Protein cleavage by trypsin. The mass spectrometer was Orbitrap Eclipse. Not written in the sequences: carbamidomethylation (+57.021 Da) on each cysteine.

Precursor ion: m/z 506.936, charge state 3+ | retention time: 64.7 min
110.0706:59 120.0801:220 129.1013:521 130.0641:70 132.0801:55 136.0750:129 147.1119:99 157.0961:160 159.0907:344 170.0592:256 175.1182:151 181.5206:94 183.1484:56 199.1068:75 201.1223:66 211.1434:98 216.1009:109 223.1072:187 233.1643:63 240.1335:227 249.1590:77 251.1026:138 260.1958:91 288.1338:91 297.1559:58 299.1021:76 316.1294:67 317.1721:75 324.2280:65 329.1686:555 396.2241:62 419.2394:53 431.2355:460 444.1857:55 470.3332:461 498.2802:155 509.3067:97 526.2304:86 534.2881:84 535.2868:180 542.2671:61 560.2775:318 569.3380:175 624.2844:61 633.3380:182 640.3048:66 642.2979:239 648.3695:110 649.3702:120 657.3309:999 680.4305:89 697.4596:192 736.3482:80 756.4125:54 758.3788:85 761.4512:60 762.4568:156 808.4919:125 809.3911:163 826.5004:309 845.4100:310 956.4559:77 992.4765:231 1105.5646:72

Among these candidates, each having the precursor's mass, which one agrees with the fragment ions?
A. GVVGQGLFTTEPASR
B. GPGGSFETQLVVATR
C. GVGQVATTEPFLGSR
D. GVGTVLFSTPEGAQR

GVGTVLFSTPEGAQR, candidate D.

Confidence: 0.99
Marked peaks: 120.0801 -> imm F; 129.1013 -> a2+; 157.0961 -> b2+; 175.1182 -> y1+; 199.1068 -> int(TP); 201.1223 -> int(TV); 297.1559 -> b4-H2O+; 329.1686 -> y6++; 396.2241 -> b5-H2O+; 431.2355 -> y4+; 509.3067 -> b6-H2O+; 542.2671 -> y5-H2O+; 560.2775 -> y5+; 640.3048 -> y6-NH3+; 657.3309 -> y6+; 758.3788 -> y7+; 845.4100 -> y8+; 992.4765 -> y9+; 1105.5646 -> y10+